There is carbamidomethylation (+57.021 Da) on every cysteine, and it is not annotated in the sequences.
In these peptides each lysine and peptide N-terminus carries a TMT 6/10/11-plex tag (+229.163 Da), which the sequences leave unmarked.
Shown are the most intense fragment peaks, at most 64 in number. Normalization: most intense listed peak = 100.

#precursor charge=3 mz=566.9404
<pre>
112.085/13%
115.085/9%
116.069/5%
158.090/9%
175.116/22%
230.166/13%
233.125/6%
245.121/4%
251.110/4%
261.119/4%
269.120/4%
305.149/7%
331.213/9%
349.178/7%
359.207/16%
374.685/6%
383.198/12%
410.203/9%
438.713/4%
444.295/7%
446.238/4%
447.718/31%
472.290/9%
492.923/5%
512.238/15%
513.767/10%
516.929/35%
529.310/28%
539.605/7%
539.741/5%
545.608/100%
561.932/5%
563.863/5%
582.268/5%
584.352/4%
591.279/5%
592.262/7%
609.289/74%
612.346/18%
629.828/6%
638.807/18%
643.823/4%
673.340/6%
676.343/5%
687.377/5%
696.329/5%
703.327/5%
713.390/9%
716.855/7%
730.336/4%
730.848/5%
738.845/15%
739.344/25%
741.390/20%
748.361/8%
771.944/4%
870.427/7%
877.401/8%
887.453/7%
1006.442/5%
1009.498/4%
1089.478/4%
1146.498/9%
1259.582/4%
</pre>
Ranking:
  ELGM[Oxidation]EERPYSSR (almost certain)
Modifications: oxidation on M4 | Calculated monoisotopic mass: 1697.8246 Da | Mass error: -14.8 ppm | Intensity explained: 65% | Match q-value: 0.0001 | Organism: Mus musculus | Order taken from the database: none
Fragment ions: 112.09 imm. R-NH3, 158.09 y(1)-NH3, 175.12 y(1), 230.17 tag ion, 233.13 internal PY-CO, 245.12 y(2)-NH3, 261.12 internal PY, 305.15 y(5)^2+, 331.21 a(1), 349.18 y(3), 359.21 b(1), 374.69 y(6)-NH3^2+, 383.20 y(6)^2+, 438.71 y(7)-H2O^2+, 444.30 a(2), 447.72 y(7)^2+, 472.29 b(2), 512.24 y(4), 529.31 b(3), 545.61 prec-CH4SO^3+, 591.28 y(5)-H2O, 592.26 y(5)-NH3, 609.29 y(5), 612.35 b(4)-CH4SO, 676.34 b(4), 741.39 b(5)-CH4SO, 748.36 y(6)-NH3, 870.43 b(6)-CH4SO, 877.40 y(7)-NH3, 1006.44 y(8)-NH3

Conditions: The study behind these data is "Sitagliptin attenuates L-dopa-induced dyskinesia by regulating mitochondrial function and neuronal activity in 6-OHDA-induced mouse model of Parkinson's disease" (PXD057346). Biological source: Mus musculus. Sample details: run type: fraction series; material: striatum; mixed conditions: vehicle + L-dopa and sitagliptin + L-dopa; fraction: fraction 01. Protein cleavage by trypsin. Precursors were fragmented using HCD; instrument: Orbitrap Exploris 240.